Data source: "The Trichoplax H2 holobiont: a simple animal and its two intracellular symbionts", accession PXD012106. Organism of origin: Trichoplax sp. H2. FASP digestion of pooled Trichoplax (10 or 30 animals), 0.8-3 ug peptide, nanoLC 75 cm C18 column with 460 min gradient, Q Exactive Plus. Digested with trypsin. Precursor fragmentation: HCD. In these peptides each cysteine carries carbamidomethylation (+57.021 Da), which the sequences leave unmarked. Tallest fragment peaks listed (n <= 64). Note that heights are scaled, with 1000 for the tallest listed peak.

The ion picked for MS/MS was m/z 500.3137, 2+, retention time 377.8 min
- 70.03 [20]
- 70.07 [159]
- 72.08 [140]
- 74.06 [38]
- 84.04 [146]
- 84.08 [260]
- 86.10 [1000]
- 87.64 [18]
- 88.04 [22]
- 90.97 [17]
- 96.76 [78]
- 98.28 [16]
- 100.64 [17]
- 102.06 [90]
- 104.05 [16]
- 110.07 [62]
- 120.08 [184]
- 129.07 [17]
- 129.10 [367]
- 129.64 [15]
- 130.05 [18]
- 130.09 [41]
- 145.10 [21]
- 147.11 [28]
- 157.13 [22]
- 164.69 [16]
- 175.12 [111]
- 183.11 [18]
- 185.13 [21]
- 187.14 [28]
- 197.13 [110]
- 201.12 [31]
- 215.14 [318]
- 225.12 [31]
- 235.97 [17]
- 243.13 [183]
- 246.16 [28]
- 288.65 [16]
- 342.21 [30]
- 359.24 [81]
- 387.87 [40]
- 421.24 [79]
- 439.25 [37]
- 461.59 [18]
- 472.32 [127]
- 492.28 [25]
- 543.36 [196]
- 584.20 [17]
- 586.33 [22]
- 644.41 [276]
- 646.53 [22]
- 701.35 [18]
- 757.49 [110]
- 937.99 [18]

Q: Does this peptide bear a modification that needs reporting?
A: The answer is no.

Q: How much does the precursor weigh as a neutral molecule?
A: 998.613 Da, from (m/z − 1.00728) × 2.

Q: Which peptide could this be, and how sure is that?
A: ELITAILAR
Probability correct: 0.99

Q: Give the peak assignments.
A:
mz,ion
74.06,imm(T)
84.04,imm(E-H2O)
86.10,imm(L/I)
102.06,a1
157.13,int(AI-CO)
175.12,y1
185.13,int(AI)
215.14,a2
225.12,b2-H2O
243.13,b2
246.16,y2
342.21,y3-NH3
359.24,y3
439.25,b4-H2O
472.32,y4
543.36,y5
644.41,y6
757.49,y7

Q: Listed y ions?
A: y1, y2, y3, y4, y5, y6 and y7.

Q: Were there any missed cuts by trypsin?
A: None present.